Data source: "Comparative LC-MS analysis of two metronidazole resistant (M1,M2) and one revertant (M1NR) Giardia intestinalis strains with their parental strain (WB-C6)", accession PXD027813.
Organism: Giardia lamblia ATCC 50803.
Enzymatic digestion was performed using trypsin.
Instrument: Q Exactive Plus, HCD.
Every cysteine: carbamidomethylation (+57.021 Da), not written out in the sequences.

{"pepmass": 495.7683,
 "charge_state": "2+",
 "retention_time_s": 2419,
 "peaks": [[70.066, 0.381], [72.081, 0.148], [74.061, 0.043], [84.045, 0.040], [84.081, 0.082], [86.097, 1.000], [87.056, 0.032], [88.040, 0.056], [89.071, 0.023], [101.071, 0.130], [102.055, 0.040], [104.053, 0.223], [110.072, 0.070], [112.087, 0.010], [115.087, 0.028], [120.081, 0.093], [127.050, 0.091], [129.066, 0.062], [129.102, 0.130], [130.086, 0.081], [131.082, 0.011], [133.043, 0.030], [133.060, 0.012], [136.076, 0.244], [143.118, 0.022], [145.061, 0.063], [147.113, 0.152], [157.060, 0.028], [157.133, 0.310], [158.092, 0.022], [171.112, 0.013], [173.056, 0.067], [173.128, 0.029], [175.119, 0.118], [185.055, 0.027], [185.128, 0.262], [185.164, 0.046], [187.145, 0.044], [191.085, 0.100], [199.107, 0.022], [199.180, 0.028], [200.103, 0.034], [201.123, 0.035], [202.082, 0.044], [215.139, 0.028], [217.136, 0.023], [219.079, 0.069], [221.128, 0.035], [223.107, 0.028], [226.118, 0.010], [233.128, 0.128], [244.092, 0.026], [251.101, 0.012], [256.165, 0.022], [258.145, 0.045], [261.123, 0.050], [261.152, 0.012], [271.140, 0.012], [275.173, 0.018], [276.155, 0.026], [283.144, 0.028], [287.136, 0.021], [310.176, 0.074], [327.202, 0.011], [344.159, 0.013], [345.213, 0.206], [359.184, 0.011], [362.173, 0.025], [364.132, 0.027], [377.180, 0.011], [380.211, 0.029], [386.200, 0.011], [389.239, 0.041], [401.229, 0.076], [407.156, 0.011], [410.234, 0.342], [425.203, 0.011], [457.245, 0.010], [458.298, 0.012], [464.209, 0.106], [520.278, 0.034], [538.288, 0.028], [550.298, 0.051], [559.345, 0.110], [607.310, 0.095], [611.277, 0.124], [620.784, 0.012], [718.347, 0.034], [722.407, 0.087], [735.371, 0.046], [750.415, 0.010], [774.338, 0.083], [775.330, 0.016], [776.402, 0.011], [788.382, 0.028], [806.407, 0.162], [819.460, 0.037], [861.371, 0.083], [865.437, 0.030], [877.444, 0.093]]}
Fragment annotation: [(84.045, "E-H2O immonium"), (84.081, "K-NH3 immonium"), (86.097, "L/I immonium"), (101.071, "Q immonium"), (102.055, "E immonium"), (104.053, "M immonium"), (129.102, "y1-H2O"), (130.086, "y1-NH3"), (147.113, "y1"), (157.133, "a2"), (185.128, "b2"), (256.165, "b3"), (258.145, "y2-H2O"), (271.140, "internal-AAQ"), (276.155, "y2"), (287.136, "internal-AQS"), (359.184, "y6-H2O++"), (389.239, "y3"), (520.278, "y4"), (607.310, "y5"), (718.347, "y6-NH3"), (735.371, "y6"), (806.407, "y7"), (877.444, "y8")]
Proposed peptide: LAAQSMLEK
Chance of being right: 99%
Chemical formula: C42H75N11O14S; Theoretical neutral mass: 989.5216 Da; Intensity explained: 42%; Bonds covered: 8 of 8; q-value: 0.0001; Observed mass: 989.522 Da
Looks chimeric with: MSYFSSDR, charge 2, m/z 496.71; its peaks: y1 175.119, b2 219.079, y3 377.180, y4 464.209, y5 611.277, y6 774.338, y7 861.371